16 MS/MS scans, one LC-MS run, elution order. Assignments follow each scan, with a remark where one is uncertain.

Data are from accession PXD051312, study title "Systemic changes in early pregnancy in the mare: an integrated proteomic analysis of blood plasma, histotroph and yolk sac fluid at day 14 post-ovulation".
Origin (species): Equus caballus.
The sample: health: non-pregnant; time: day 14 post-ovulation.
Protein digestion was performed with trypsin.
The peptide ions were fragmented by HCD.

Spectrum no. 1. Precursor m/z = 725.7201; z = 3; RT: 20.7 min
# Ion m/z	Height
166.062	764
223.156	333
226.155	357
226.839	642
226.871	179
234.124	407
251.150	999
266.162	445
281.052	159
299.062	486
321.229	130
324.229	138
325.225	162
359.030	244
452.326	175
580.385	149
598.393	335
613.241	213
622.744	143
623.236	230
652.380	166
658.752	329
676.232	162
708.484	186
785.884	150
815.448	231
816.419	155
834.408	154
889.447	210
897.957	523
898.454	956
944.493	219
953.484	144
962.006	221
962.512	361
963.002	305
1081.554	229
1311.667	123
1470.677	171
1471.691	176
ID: IHKPKVC[+57.0215]TQHEYFTTRK picked at isotope +2, 90%
Chemical formula: C97H153N29O26S
Bond coverage: 7 of 16
Organism: Equus caballus
Neutral mass: 2174.138 Da (M+2 peak)
Fragment assignments:
* 223.156 = a2
* 251.150 = b2
* 325.225 = internal PKV
* 652.380 = y5
* 815.448 = y6
* 889.447 = y14-NH3²⁺
* 897.957 = y14²⁺
* 898.454 = y14²⁺ M+1
* 944.493 = y7
* 953.484 = y15-NH3²⁺
* 962.006 = y15²⁺
* 962.512 = y15²⁺ M+1
* 1081.554 = y8
* 1470.677 = y11
* 1471.691 = y11 M+1

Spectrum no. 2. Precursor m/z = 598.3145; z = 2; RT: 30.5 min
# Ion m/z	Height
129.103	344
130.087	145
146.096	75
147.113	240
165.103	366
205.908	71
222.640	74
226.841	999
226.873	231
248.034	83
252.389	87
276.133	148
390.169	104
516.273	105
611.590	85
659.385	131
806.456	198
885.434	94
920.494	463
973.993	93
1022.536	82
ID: FQNFGERAVK, 90%
Chemical formula: C54H82N16O15
Bond coverage: 4 of 9
Organism: Equus caballus
Neutral mass: 1194.614 Da
Fragment assignments:
* 129.103 = y1-H2O
* 130.087 = y1-NH3
* 147.113 = y1
* 276.133 = b2
* 516.273 = y9-NH3²⁺
* 659.385 = y6
* 806.456 = y7
* 920.494 = y8

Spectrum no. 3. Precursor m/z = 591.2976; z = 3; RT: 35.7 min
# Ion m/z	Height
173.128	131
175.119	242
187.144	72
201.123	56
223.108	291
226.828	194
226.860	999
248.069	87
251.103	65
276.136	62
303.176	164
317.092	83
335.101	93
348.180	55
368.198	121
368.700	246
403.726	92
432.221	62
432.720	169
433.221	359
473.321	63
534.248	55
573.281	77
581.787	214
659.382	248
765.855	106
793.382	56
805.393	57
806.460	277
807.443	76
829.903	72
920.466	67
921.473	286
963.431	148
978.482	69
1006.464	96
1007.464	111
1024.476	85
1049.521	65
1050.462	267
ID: LKC[+57.0215]SSFQN[+0.9840]FGERAVK, 98%
Chemical formula: C77H122N22O24S
Bond coverage: 7 of 14
Organism: Equus caballus
Neutral mass: 1770.871 Da
Fragment assignments:
* 403.726 = y7²⁺
* 473.321 = y4
* 659.382 = y6
* 765.855 = y13²⁺
* 806.460 = y7
* 829.903 = y14²⁺
* 921.473 = y8
* 1049.521 = y9

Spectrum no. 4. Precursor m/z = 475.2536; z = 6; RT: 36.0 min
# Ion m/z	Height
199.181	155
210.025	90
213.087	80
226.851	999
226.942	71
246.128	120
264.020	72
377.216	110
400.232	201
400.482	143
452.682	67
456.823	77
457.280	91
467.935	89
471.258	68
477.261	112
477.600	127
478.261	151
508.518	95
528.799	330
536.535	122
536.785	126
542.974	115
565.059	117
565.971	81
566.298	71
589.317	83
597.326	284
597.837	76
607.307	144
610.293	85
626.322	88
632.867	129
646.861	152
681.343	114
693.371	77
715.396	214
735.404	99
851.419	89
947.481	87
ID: LRRPIAFSDHVHPVC[+57.0215]LPDKETTTR picked at isotope +1, 90%
Chemical formula: C124H201N39O36S
Bond coverage: 9 of 23
Organism: Equus caballus
Neutral mass: 2845.478 Da (M+1 peak)
Fragment assignments:
* 377.216 = y3
* 477.261 = b12³⁺
* 477.600 = b12³⁺ M+1
* 478.261 = y4
* 528.799 = b9²⁺
* 597.326 = b10²⁺
* 607.307 = y5
* 646.861 = b11²⁺
* 715.396 = b12²⁺
* 735.404 = y6
* 947.481 = y8

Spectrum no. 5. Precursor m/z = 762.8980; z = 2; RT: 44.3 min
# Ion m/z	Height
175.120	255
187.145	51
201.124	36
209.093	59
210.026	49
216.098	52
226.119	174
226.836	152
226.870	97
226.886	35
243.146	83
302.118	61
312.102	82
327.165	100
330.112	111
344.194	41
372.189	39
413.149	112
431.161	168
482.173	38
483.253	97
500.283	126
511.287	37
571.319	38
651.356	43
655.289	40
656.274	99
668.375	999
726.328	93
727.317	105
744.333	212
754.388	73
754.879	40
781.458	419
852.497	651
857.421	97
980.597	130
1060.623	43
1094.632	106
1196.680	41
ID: C[+39.9949]SVTNKALPAPVER, 70%; or other, 30%
Neutral mass: 1523.781 Da
Fragment assignments:
* 175.120 = y1
* 201.124 = internal VT
* 216.098 = internal TN
* 243.146 = internal NK
* 302.118 = a3
* 312.102 = b3-H2O
* 330.112 = b3
* 344.194 = internal TNK
* 413.149 = b4-H2O
* 431.161 = b4
* 483.253 = y4-NH3
* 500.283 = y4
* 571.319 = y5
* 655.289 = b6-H2O
* 656.274 = b6-NH3
* 668.375 = y6
* 726.328 = b7-H2O
* 727.317 = b7-NH3
* 744.333 = b7
* 754.388 = parent-NH3²⁺
* 781.458 = y7
* 852.497 = y8
* 857.421 = b8
* 980.597 = y9
* 1094.632 = y10

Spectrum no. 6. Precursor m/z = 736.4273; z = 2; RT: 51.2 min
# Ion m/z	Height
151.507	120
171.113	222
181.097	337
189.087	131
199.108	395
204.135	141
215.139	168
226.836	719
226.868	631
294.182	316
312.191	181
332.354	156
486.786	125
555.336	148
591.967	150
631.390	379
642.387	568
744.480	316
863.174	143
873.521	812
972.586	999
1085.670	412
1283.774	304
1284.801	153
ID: STPTLVEIGRTLGK, 99%
Chemical formula: C64H114N18O21
Bond coverage: 7 of 13
Organism: Equus caballus
Neutral mass: 1470.840 Da
Fragment assignments:
* 171.113 = internal IG
* 181.097 = internal TP-H2O
* 189.087 = b2
* 199.108 = internal TP
* 204.135 = y2
* 215.139 = internal TL
* 294.182 = internal PTL-H2O
* 312.191 = internal PTL
* 486.786 = y9²⁺
* 631.390 = y6
* 642.387 = y12²⁺
* 744.480 = y7
* 873.521 = y8
* 972.586 = y9
* 1085.670 = y10
* 1283.774 = y12

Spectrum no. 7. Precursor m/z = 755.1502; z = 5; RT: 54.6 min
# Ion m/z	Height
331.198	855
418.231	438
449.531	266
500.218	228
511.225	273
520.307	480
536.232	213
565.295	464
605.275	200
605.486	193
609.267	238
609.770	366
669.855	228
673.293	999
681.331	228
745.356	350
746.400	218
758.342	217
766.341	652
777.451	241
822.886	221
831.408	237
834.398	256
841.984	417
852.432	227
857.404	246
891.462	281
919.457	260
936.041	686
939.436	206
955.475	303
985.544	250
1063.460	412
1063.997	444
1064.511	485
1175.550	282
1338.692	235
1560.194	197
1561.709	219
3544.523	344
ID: HKDHSPC[+57.0215]HAFQWLSEENEEAHHTAN[+0.9840]LVFSPSK picked at isotope +1, 85%; or other, 15%
Chemical formula: C165H236N48O53S
Bond coverage: 12 of 31
Organism: Equus caballus
Neutral mass: 3770.715 Da (M+1 peak)
Fragment assignments:
* 331.198 = y3
* 418.231 = y4
* 500.218 = b8²⁺
* 511.225 = b12³⁺
* 565.295 = y5
* 605.275 = b5
* 609.267 = b10²⁺
* 609.770 = b10²⁺ M+1
* 669.855 = y12²⁺
* 673.293 = b11²⁺
* 766.341 = b12²⁺
* 777.451 = y7
* 822.886 = b13²⁺
* 834.398 = y15²⁺
* 857.404 = b14-H2O²⁺
* 1063.997 = y19²⁺
* 1338.692 = y12

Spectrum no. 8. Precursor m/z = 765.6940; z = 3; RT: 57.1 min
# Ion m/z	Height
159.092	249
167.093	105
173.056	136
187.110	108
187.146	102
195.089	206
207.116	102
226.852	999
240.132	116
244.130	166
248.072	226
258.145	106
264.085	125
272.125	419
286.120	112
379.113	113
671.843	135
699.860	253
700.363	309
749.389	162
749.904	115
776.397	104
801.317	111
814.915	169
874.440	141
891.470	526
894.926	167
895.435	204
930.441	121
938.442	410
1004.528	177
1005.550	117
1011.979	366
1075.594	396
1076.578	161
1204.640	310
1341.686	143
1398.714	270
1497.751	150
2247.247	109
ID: GDVFSC[+57.0215]MVGHEALPRDFTQK picked at isotope +1, 99%
Chemical formula: C99H152N28O31S2
Bond coverage: 11 of 19
Neutral mass: 2294.060 Da (M+1 peak)
Fragment assignments:
* 167.093 = internal GH-CO
* 173.056 = b2
* 195.089 = internal GH
* 244.130 = a3
* 248.072 = internal SC[+57.0215]
* 258.145 = y2-NH3
* 272.125 = b3
* 379.113 = internal SC[+57.0215]M
* 699.860 = y12²⁺
* 700.363 = y12²⁺ M+1
* 749.389 = y13²⁺
* 776.397 = y6-H2O
* 814.915 = y14²⁺
* 874.440 = y7-NH3
* 891.470 = y7
* 894.926 = y15²⁺
* 895.435 = y15²⁺ M+1
* 938.442 = y16²⁺
* 1011.979 = y17²⁺
* 1075.594 = y9
* 1204.640 = y10
* 1341.686 = y11
* 1398.714 = y12

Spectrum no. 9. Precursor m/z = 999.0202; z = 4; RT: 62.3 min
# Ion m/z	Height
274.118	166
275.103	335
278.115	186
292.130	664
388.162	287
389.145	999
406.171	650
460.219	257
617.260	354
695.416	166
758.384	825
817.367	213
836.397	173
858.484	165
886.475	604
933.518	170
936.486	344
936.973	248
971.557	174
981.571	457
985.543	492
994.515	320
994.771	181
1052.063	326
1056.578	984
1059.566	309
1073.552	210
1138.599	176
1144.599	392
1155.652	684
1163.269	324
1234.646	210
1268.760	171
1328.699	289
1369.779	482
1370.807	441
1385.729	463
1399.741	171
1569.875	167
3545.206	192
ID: QYNVGPSASQYPLRSLQPGSEYTVTLVAVKGNQQSPK picked at isotope +1, 85%; or other, 15%
Chemical formula: C176H279N49O57
Bond coverage: 11 of 36
Organism: Equus caballus
Neutral mass: 3992.052 Da (M+1 peak)
Fragment assignments:
* 274.118 = b2-H2O
* 275.103 = b2-NH3
* 278.115 = internal YN
* 292.130 = b2
* 388.162 = b3-H2O
* 389.145 = b3-NH3
* 406.171 = b3
* 695.416 = internal PLRSLQ
* 758.384 = y7
* 858.484 = y16-NH3²⁺
* 886.475 = y8
* 936.486 = b17-H2O²⁺
* 936.973 = b17-NH3²⁺
* 985.543 = y9
* 994.515 = parent-NH3⁴⁺
* 994.771 = parent-NH3⁴⁺ M+1
* 1052.063 = y20²⁺
* 1056.578 = y10
* 1138.599 = y11-NH3
* 1155.652 = y11
* 1163.269 = y33³⁺
* 1369.779 = y13
* 1569.875 = y15

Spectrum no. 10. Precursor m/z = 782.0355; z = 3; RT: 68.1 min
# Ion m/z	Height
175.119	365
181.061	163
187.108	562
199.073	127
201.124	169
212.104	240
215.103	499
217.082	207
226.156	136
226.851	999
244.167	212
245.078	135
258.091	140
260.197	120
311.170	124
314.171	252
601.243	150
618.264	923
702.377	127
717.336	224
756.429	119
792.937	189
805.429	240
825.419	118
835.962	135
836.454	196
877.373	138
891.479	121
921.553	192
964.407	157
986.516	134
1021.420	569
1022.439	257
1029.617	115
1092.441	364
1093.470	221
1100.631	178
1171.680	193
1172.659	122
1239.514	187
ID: ESLQKAVSNFFAGSC[+57.0215]VPC[+57.0215]ADR picked at isotope +1, 98%
Chemical formula: C99H155N29O33S2
Bond coverage: 10 of 20
Organism: Equus caballus
Neutral mass: 2343.085 Da (M+1 peak)
Fragment assignments:
* 175.119 = y1
* 199.073 = b2-H2O
* 217.082 = b2
* 601.243 = y5-NH3
* 618.264 = y5
* 717.336 = y6
* 756.429 = b7
* 877.373 = y7
* 964.407 = y8
* 1021.420 = y9
* 1092.441 = y10
* 1239.514 = y11

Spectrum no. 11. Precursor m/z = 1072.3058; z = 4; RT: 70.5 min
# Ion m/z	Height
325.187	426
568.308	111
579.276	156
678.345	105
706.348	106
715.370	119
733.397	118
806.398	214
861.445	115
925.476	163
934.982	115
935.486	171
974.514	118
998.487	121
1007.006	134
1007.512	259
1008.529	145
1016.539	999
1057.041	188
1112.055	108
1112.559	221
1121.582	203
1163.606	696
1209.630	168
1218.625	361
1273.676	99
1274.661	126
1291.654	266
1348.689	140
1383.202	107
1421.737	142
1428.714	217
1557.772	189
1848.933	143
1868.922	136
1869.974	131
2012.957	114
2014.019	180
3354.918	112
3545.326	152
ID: LQTKDFQLFKDGVAQEPVQVGSPTIEHQFPLGAVTSDTR picked at isotope +2, 85%; or other, 15%
Chemical formula: C191H299N51O61
Bond coverage: 16 of 38
Organism: Equus caballus
Neutral mass: 4285.194 Da (M+2 peak)
Fragment assignments:
* 325.187 = b3-H2O
* 568.308 = b5-H2O
* 579.276 = y5
* 678.345 = y6
* 706.348 = y13-NH3²⁺
* 715.370 = b6-H2O
* 733.397 = b6
* 806.398 = y8
* 861.445 = b7
* 934.982 = y17²⁺
* 935.486 = y17²⁺ M+1
* 974.514 = b8
* 998.487 = y19-NH3²⁺
* 1007.006 = y19²⁺
* 1007.512 = y19²⁺ M+1
* 1016.539 = y10
* 1112.055 = y21-NH3²⁺
* 1112.559 = y21-NH3²⁺ M+1
* 1121.582 = b9
* 1163.606 = y11
* 1209.630 = y23-H2O²⁺
* 1218.625 = y23²⁺
* 1273.676 = y12-H2O
* 1274.661 = y12-NH3
* 1291.654 = y12
* 1421.737 = b12
* 1428.714 = y13
* 1557.772 = y14
* 1848.933 = b16
* 1868.922 = y17

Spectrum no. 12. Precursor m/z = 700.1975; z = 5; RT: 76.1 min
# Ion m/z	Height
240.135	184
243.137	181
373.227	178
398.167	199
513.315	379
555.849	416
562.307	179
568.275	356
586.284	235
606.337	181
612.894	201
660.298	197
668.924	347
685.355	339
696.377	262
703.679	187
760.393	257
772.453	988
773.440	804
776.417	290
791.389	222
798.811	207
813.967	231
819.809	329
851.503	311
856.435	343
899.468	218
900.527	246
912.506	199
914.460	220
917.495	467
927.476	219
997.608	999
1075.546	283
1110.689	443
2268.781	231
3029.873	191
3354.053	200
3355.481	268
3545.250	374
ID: VAEGTQVIELPFKGDDITM[+15.9949]VLILPKPEKSLAK picked at isotope +1, 55%; or other, 45%
Neutral mass: 3495.951 Da (M+1 peak)
Fragment assignments:
* 373.227 = internal PFK
* 555.849 = y10²⁺
* 568.275 = b6-H2O
* 586.284 = b6
* 660.298 = internal PFKGDD
* 668.924 = y12²⁺
* 685.355 = b7
* 772.453 = y7
* 927.476 = b9
* 997.608 = y9
* 1110.689 = y10

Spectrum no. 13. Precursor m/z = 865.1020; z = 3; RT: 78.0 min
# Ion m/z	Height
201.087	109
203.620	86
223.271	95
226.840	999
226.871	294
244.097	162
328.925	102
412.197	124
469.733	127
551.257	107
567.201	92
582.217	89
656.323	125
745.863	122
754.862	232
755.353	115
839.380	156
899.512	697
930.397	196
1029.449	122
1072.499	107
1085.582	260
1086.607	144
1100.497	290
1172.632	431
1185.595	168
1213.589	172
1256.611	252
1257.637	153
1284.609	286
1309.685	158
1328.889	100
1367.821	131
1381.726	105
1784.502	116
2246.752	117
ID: C[+39.9949]SGRIVGGC[+57.0215]VAIAHSWPWQISLR, 35%; or other, 65%
Neutral mass: 2592.284 Da
Fragment assignments:
* 412.197 = internal PWQ
* 656.323 = b6
* 745.863 = b15-H2O²⁺
* 754.862 = b15²⁺
* 839.380 = b16-NH3²⁺
* 899.512 = y7
* 930.397 = b9
* 1029.449 = b10
* 1085.582 = y8
* 1100.497 = b11
* 1172.632 = y9
* 1185.595 = a12
* 1213.589 = b12
* 1284.609 = b13
* 1309.685 = y10

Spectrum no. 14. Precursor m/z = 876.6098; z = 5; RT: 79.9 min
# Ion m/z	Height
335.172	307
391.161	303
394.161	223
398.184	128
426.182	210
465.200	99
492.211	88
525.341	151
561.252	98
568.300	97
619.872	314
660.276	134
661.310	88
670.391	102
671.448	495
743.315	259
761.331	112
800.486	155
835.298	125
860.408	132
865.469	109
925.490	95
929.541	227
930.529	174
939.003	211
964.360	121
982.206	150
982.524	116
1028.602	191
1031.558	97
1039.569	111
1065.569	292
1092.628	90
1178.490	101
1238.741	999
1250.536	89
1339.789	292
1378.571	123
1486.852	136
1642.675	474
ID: TYEATLEKC[+57.0215]C[+57.0215]AEADPPAC[+57.0215]YATVFDQFTPLVEEPKSLVK picked at isotope +1, 85%; or TYEATLEKC[+57.0215]C[+57.0215]AEADPPAC[+57.0215]YATVFDQ[+0.9840]FTPLVEEPKSLVK, 5%
Chemical formula: C194H297N45O64S3
Bond coverage: 12 of 37
Organism: Equus caballus
Neutral mass: 4378.013 Da (M+1 peak)
Fragment assignments (first sequence):
* 391.161 = internal FDQ
* 394.161 = b3
* 426.182 = internal PPAC[+57.0215]
* 465.200 = b4
* 492.211 = internal DQFT
* 525.341 = internal PKSLV
* 568.300 = internal PLVEE
* 619.872 = y11²⁺
* 661.310 = b6-H2O
* 670.391 = y12²⁺
* 671.448 = y6
* 800.486 = y7
* 865.469 = y15²⁺
* 929.541 = y8
* 939.003 = y16²⁺
* 1028.602 = y9
* 1065.569 = y19-H2O²⁺
* 1238.741 = y11
* 1339.789 = y12
* 1486.852 = y13
* 1642.675 = b14

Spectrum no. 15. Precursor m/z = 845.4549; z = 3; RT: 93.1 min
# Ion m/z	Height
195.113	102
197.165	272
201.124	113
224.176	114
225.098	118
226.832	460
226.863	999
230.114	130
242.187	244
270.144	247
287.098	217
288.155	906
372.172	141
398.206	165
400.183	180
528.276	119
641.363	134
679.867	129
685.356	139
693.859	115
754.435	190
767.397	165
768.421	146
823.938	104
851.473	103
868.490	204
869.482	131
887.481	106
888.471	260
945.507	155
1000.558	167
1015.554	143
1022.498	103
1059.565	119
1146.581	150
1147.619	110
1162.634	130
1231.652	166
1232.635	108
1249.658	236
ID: KIGNDLLNFFSHFIELKTQPAT picked at isotope +1, 99%
Chemical formula: C118H181N29O33
Bond coverage: 14 of 21
Organism: Equus caballus
Neutral mass: 2533.343 Da (M+1 peak)
Fragment assignments:
* 224.176 = b2-H2O
* 225.098 = internal SH
* 230.114 = internal TQ
* 242.187 = b2
* 270.144 = y3-H2O
* 287.098 = internal GND
* 288.155 = y3
* 398.206 = y4-H2O
* 400.183 = internal IGND
* 528.276 = b5
* 641.363 = b6
* 685.356 = b12-NH3²⁺
* 693.859 = b12²⁺
* 754.435 = b7
* 767.397 = b13²⁺
* 823.938 = b14²⁺
* 851.473 = b8-NH3
* 868.490 = b8
* 869.482 = y8-H2O
* 887.481 = y8
* 888.471 = b15²⁺
* 1000.558 = y9
* 1015.554 = b9
* 1059.565 = b18²⁺
* 1146.581 = y20²⁺
* 1147.619 = y10
* 1162.634 = b10
* 1231.652 = b11-H2O
* 1232.635 = b11-NH3
* 1249.658 = b11

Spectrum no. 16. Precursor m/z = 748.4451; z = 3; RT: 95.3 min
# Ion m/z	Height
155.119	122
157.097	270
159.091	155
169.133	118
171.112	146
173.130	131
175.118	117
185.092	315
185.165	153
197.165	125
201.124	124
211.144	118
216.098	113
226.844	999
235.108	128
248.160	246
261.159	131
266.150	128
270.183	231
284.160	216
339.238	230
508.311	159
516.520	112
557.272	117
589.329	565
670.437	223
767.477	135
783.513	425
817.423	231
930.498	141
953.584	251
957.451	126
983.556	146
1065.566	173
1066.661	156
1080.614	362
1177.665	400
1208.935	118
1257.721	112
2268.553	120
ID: SPVPIKIFAIPPSFAGIFLTK, 90%
Chemical formula: C112H175N23O25
Bond coverage: 8 of 20
Organism: Equus caballus
Neutral mass: 2242.313 Da
Fragment assignments:
* 157.097 = a2
* 185.092 = b2
* 248.160 = y2
* 266.150 = b3-H2O
* 284.160 = b3
* 339.238 = internal PIK
* 508.311 = y4
* 557.272 = internal PPSFAG
* 589.329 = y11²⁺
* 953.584 = b9
* 983.556 = y9
* 1066.661 = b10
* 1080.614 = y10
* 1177.665 = y11